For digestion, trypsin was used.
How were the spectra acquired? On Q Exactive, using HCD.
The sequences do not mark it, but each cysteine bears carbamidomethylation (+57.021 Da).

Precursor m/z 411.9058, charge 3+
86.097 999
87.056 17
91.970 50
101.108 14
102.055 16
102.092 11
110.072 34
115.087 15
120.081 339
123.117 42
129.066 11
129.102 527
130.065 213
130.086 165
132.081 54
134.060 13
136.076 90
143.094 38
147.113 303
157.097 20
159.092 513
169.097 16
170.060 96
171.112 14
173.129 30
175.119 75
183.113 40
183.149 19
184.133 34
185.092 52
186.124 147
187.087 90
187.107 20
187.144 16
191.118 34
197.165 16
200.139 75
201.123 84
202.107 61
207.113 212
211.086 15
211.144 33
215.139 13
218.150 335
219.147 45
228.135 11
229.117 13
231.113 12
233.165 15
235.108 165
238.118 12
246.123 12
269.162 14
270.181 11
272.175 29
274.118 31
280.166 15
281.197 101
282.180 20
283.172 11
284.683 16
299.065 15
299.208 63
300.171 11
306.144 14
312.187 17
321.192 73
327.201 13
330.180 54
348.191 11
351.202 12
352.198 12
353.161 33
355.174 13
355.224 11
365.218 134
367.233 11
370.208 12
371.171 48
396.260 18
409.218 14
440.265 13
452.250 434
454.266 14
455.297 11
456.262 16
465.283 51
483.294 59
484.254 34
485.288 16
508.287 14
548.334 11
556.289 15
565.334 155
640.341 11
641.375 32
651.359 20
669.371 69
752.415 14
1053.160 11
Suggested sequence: GKLPSWISFAK
Est. probability: 0.99
Could also be: none close
Elemental formula: C60H92N14O14; Calculated monoisotopic mass: 1232.6917 Da; Mass error: +3.1 ppm
Assigned peaks: immonium L/I at 86.097 | immonium K at 101.108 | immonium F at 120.081 | y1-H2O at 129.102 | y1-NH3 at 130.086 | y1 at 147.113 | internal PS-CO at 157.097 | immonium W at 159.092 | b2-NH3 at 169.097 | y3^2 at 183.113 | internal LP-CO at 183.149 | internal PS at 185.092 | b2 at 186.124 | y2-H2O at 200.139 | y2-NH3 at 201.123 | internal SF-CO at 207.113 | internal LP at 211.144 | y2 at 218.150 | internal SF at 235.108 | internal SW-CO at 246.123 | internal WI-CO at 272.175 | internal SW at 274.118 | b3-H2O at 281.197 | b3-NH3 at 282.180 | y5^2 at 283.172 | b3 at 299.208 | internal WI at 300.171 | internal SFA at 306.144 | y3-NH3 at 348.191 | internal PSW-H2O at 353.161 | y3 at 365.218 | internal PSW at 371.171 | b4 at 396.260 | y4 at 452.250 | a5 at 455.297 | b5-H2O at 465.283 | b5 at 483.294 | internal LPSW at 484.254 | y5 at 565.334 | a6 at 641.375 | b6-H2O at 651.359 | b6 at 669.371